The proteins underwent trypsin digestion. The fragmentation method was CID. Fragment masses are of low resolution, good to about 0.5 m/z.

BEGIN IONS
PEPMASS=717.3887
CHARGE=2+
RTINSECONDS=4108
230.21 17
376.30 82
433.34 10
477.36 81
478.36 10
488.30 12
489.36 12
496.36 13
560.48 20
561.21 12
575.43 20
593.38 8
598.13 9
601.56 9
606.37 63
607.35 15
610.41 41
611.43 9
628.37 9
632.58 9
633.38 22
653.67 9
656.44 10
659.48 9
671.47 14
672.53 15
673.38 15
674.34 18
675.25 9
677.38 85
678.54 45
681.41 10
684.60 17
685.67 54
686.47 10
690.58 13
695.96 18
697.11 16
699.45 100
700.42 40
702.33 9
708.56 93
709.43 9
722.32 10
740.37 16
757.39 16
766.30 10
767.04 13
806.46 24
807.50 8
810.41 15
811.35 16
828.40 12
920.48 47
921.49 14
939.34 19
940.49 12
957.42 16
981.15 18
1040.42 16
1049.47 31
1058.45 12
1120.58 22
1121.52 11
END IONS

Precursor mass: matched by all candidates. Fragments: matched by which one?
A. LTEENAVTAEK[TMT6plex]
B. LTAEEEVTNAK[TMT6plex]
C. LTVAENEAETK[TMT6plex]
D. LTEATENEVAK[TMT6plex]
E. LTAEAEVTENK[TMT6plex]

LTVAENEAETK[TMT6plex], listed as C. Counting the matched b and y ions gives 5 for A, 5 for B, 15 for C, 4 for D and 3 for E.

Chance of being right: 0.99
Labelled peaks:
y1+ 376.30
y2+ 477.36
y2+ iso1 478.36
b5-H2O+ 496.36
y3+ 606.37
y3+ iso1 607.35
y9++ 610.41
b6+ 628.37
y4+ 677.38
y4+ iso1 678.54
prec-H2O++ 708.56
b7-NH3+ 740.37
b7+ 757.39
y5+ 806.46
y5+ iso1 807.50
b8-H2O+ 810.41
b8-NH3+ 811.35
b8+ 828.40
y6+ 920.48
y6+ iso1 921.49
b9+ 957.42
b10-H2O+ 1040.42
y7+ 1049.47
b10+ 1058.45
y8+ 1120.58
y8+ iso1 1121.52